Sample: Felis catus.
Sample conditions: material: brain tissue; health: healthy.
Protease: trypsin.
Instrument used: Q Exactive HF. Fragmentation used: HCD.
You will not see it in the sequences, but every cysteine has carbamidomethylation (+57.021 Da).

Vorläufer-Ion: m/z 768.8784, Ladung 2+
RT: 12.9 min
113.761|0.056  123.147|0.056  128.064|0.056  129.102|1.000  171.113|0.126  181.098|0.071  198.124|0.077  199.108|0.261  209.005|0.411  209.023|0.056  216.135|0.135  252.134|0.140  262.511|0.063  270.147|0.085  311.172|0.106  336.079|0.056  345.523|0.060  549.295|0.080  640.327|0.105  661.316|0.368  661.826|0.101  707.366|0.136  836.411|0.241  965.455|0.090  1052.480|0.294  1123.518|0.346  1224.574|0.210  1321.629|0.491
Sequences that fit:
#1 SKPTASEEASSTSVR (prob. 0.99)
Modified residues: none
Matched intensity: 56%
Bonds covered: 8 of 14
Species: Felis catus
Interpreted peaks:
y13: 1321.629
y13++: 661.316
y11: 1123.518
y10: 1052.480
b2-NH3: 199.108
y8: 836.411
y12: 1224.574
internal PTA-H2O: 252.134
y7: 707.366
b2: 216.135
y9: 965.455
internal PTA: 270.147
y5: 549.295
b2-H2O: 198.124